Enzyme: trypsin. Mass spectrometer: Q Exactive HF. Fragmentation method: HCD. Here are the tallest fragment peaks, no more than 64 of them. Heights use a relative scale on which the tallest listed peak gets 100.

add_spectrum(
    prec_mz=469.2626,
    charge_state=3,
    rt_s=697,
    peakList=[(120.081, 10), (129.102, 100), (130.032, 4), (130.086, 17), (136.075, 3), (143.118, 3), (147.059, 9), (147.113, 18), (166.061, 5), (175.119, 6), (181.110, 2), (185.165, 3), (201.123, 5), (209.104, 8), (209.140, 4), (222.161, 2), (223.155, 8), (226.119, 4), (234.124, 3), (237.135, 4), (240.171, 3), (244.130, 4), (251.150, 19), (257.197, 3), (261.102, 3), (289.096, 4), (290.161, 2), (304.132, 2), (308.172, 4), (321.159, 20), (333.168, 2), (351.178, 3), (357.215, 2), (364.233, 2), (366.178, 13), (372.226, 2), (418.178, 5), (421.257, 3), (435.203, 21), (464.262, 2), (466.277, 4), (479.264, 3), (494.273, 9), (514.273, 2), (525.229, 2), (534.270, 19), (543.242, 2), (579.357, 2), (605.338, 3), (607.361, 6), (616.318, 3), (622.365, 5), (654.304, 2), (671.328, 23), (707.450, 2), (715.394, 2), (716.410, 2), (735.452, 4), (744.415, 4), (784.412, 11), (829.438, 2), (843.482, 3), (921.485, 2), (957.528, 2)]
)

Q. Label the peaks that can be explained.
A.
147.11 → y1 +K
321.16 → y2 +C[Propionamide]
435.20 → y3 +N
534.27 → y4 +V
671.33 → y5 +H
784.41 → y6 +L
257.20 → b2 +KK
129.10 → b2^2
372.23 → b3 +D
622.37 → b5 +LH
735.45 → b6 +L
130.09 → y1-17
304.13 → y2-17
418.18 → y3-17
654.30 → y5-17
240.17 → b2-17
605.34 → b5-17
209.14 → int HV-28
223.16 → int LH-28
237.14 → int HV
244.13 → int KD
251.15 → int LH
261.10 → int NC[Propionamide]-28
289.10 → int NC[Propionamide]
351.18 → int HVN
357.22 → int KDL
364.23 → int LHL
366.18 → int DLH
464.26 → int LHVN
479.26 → int DLHL
494.27 → int KDLH

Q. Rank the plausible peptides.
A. KKDLHLHVNC[Propionamide]K
ID confidence: good, 90%

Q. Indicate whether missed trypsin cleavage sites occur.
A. missed=2; after K1 and K2.

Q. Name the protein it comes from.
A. Scavenger receptor cysteine-rich domain-containing protein DMBT1 (A0A8V0XCF9), residues 1116 to 1126; the same sequence is also encoded elsewhere (other genes: 1).

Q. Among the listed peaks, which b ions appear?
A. b2, b3, b5 and b6.

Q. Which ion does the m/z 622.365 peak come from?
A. Peak m/z 622.365 -> b5: the first 5 residues (KKDLH), charge 1+.